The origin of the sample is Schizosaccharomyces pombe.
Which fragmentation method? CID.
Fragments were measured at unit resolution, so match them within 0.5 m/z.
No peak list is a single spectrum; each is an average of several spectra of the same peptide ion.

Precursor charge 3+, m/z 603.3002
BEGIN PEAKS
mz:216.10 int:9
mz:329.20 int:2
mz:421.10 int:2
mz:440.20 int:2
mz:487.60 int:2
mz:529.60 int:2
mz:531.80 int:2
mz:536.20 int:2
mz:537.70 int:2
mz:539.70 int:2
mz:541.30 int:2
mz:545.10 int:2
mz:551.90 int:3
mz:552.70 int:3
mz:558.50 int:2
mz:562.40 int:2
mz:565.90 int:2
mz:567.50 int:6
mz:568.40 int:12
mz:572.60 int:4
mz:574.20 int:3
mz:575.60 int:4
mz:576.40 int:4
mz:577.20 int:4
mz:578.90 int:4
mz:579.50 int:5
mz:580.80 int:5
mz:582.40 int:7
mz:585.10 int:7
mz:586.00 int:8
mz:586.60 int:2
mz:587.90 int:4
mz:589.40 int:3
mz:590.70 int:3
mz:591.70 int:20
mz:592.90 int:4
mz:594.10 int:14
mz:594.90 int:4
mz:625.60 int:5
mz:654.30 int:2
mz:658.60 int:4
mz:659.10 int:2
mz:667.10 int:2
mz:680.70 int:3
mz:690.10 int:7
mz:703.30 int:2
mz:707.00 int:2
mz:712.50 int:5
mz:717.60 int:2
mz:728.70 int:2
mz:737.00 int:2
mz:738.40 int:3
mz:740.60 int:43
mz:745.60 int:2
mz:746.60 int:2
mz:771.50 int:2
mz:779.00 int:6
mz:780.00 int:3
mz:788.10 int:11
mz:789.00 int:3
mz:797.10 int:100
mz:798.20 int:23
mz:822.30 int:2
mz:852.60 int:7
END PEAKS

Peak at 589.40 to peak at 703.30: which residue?
The gap comes to 113.90. The residue that fits is asparagine (N), residue mass 114.04.

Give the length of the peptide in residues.
Number of residues: 15.

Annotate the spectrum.
ion	m/z
b2	216.10
b3	329.20
y9^2+	551.90
y14-18^3+	568.40
y5	589.40
y6	703.30
y12^2+	740.60
b13^2+ or y13-18^2+	788.10
y13^2+	797.10

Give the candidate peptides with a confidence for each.
SQLTEFFDHNIIESK
Confidence: 0.99